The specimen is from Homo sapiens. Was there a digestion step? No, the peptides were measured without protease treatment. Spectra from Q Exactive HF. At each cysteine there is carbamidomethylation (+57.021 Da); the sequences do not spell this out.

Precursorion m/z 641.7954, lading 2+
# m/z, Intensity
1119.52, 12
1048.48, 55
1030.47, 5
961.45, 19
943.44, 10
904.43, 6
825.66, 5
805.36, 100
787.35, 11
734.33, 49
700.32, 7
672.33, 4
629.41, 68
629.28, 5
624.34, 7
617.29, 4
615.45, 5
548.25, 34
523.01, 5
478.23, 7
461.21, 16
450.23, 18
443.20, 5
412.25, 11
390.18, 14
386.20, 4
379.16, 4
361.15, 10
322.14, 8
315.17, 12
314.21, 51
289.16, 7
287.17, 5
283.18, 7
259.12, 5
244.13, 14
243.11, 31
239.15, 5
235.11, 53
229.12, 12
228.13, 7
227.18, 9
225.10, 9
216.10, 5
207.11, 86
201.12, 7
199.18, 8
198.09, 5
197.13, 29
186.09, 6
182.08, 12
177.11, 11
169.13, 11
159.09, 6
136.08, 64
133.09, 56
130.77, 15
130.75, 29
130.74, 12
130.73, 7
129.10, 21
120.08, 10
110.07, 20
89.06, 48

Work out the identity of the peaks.
y2 +HS 243.11
y3 +F 390.18
y4 +A 461.21
y5 +S 548.25
y6 +W 734.33
y7 +A 805.36
y8 +V 904.43
y9 +G 961.45
y10 +S 1048.48
y11 +A 1119.52
b2 +YA 235.11
b3 +S 322.14
b4 +G 379.16
b5 +V 478.23
y2-H2O 225.10
y4-H2O 443.20
y7-H2O 787.35
y9-H2O 943.44
y10-H2O 1030.47
b4-H2O 361.15
a2 207.11
a5 450.23
ASG-H2O internal 198.09
ASG internal 216.10
GVA internal 228.13
SGV internal 244.13
ASGV internal 315.17
imm. H 110.07
imm. F 120.08
imm. Y 136.08
imm. W 159.09

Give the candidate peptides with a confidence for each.
1) YASGVAWSAFHS (99%)

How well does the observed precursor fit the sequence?
The computed m/z is 641.7962; the error is therefore -1.2 ppm.

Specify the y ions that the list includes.
y2, y3, y4, y5, y6, y7, y8, y9, y10 and y11.

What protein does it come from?
Pleckstrin homology domain-containing family F member 1 (PLEKHF1, Q96S99), residues 268 to 279.

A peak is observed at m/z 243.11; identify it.
m/z 243.11: y2, the last 2 residues (HS), charge 1+.